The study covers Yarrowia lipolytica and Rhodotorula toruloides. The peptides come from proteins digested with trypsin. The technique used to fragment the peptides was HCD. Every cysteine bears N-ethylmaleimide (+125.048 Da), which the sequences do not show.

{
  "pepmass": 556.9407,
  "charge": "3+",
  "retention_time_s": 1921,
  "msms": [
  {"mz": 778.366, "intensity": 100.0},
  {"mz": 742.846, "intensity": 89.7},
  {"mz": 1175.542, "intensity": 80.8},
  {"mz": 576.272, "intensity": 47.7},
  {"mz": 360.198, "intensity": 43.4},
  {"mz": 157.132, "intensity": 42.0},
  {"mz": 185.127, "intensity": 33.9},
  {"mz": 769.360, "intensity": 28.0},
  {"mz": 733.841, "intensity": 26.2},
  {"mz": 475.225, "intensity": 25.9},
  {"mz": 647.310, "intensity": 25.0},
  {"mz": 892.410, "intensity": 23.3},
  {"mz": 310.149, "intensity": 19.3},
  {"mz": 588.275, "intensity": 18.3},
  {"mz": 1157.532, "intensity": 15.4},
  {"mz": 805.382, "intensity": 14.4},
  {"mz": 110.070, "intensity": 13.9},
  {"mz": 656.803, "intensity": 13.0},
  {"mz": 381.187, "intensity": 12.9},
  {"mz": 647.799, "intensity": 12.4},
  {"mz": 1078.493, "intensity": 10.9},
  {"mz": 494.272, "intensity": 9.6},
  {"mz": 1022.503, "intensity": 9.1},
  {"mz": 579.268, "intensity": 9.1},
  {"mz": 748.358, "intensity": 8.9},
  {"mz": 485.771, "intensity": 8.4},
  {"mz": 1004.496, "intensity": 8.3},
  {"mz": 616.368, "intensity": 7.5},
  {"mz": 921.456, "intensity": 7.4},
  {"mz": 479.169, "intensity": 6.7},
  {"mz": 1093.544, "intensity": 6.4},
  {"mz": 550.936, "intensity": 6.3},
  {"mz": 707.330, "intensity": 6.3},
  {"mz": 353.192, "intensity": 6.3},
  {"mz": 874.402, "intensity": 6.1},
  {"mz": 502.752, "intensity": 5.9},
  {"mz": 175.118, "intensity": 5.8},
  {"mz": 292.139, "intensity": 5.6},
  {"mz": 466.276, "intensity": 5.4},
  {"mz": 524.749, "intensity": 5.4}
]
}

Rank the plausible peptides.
{"LAATHPWSGTATDGQR": "99%"}

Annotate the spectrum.
imm H 110.070; a2 157.132; y1 175.118; b2 185.127; internal-ATH-18 292.139; internal-ATH 310.149; y3 360.198; internal-AATH 381.187; a5 466.276; y4 475.225; b5 494.272; b10-18^2 502.752; prec-18^3 550.936; y5 576.272; y11-18^2 579.268; y11^2 588.275; y6 647.310; y12-18^2 647.799; y12^2 656.803; y13^2 707.330; y14-18^2 733.841; y14^2 742.846; y7 748.358; y15-18^2 769.360; y15^2 778.366; y8 805.382; y9-18 874.402; y9 892.410; b9 921.456; b10-18 1004.496; b10 1022.503; y10 1078.493; b11 1093.544; y11-18 1157.532; y11 1175.542

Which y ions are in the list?
y1, y3, y4, y5, y6, y7, y8, y9, y10, y11, y12, y13, y14 and y15.

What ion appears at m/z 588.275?
The peak at m/z 588.275 is assigned to y11^2, which represents the last 11 residues (PWSGTATDGQR), charge 2+.

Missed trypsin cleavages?
Zero missed sites.